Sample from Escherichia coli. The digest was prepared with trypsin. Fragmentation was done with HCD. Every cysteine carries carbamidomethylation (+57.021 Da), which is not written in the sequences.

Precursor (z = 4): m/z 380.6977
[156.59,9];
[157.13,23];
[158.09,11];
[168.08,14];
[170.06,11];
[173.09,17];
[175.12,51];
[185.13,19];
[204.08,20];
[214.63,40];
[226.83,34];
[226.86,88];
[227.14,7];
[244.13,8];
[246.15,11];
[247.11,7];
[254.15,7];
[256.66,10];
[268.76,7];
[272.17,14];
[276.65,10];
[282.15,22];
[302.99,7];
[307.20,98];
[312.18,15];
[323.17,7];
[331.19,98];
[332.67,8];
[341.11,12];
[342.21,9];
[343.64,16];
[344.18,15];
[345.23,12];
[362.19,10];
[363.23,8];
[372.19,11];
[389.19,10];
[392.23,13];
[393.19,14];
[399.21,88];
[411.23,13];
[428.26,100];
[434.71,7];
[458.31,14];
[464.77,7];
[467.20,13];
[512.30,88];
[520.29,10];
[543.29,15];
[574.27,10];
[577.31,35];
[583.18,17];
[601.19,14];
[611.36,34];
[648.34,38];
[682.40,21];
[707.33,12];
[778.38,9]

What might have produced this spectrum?
MAKDAGYTAVISHR [99%]

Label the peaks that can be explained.
156.59,y(2)(2+)
158.09,y(1)-NH3
175.12,y(1)
312.18,y(2)
372.19,KDAG internal
392.23,y(7)(2+)
399.21,y(3)
512.30,y(4)
574.27,b(6)
611.36,y(5)
682.40,y(6)

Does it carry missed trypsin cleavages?
1, located after K3.

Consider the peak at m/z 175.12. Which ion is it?
Peak at m/z 175.12, assigned y(1): the last residue (R), charge 1+.